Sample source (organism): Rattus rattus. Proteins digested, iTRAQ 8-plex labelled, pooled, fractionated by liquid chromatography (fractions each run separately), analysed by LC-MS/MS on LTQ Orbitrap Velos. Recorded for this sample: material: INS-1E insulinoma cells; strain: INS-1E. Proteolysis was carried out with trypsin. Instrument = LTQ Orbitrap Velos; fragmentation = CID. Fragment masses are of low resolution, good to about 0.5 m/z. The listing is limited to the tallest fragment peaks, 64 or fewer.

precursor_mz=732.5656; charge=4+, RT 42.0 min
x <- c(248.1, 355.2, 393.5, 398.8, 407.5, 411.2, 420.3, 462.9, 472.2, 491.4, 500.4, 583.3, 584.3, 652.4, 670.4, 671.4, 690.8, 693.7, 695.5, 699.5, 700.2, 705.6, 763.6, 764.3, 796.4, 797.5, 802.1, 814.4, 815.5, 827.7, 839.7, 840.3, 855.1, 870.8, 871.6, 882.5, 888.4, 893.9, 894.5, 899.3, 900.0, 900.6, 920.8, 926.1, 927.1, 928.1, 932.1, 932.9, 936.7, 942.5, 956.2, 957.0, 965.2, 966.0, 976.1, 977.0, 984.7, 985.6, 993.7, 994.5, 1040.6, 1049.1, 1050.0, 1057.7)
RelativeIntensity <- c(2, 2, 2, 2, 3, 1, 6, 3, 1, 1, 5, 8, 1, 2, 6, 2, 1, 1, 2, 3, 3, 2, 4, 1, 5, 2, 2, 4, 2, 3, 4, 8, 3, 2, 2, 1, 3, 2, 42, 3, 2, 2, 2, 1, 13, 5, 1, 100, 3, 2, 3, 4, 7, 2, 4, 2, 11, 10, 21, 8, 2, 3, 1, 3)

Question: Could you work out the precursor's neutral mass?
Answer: 2926.233 Da, found by subtracting 1.00728 from the m/z and multiplying the difference by 4.

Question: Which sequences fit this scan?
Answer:
  (itraq8)-DYSGSQGGYDRYSGGNYRDNYDN | 0.99

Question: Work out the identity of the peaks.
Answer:
420.3  b1
583.3  b2
584.3  b2 13C
670.4  b3
671.4  b3 13C
796.4  y6
814.4  b5
815.5  b5 13C
855.1  y14++
894.5  b21+++
932.9  b22+++
942.5  b6
984.7  b16++ or y17-H2O++
993.7  y17++

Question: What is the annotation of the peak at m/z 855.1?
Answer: The peak at m/z 855.1 is the ion y14++, which here means the last 14 residues (DRYSGGNYRDNYDN), charge 2+.

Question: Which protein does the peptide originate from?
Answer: RNA-binding protein 3 (Rbm3, Q925G0, Rattus norvegicus), residues 133 to 155.